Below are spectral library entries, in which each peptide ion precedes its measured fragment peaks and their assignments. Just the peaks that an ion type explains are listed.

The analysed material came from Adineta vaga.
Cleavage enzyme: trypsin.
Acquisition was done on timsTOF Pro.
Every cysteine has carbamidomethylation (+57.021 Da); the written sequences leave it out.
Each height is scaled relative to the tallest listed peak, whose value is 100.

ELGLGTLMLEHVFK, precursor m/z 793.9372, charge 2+
1586.863=100 "p"
1174.628=82 "y10"
903.477=67 "y7"
1016.561=53 "y8"
772.437=38 "y6"
659.354=34 "y5"
1117.611=33 "y9"
673.372=25 "y12^2 13C"
530.312=22 "y4"
666.380=21 "b7-H2O"
553.300=21 "b6-H2O"
300.154=20 "b3"
672.875=20 "y12^2"
1345.740=14 "y12 13C"
1457.824=13 "y13"
385.247=13 "int(LGTL)"
294.181=13 "y2"
587.819=12 "y10^2"
215.139=12 "a2"
1344.741=9 "y12"
815.431=9 "b8"
225.121=8 "b2-H2O"
1287.707=8 "y11"
395.228=8 "b4-H2O"
644.365=7 "y11^2"
452.250=7 "y7^2"
684.395=7 "b7"
1156.611=7 "y10-H2O"
1293.688=6 "b12"
720.412=6 "y13-H2O^2"
1327.719=6 "y12-NH3"
243.134=5 "b2"
571.306=5 "b6"
656.399=5 "a7"
797.427=5 "b8-H2O"
543.319=5 "a6"
1269.711=5 "y11-H2O"
393.247=5 "y3"
Conf.: high, 99%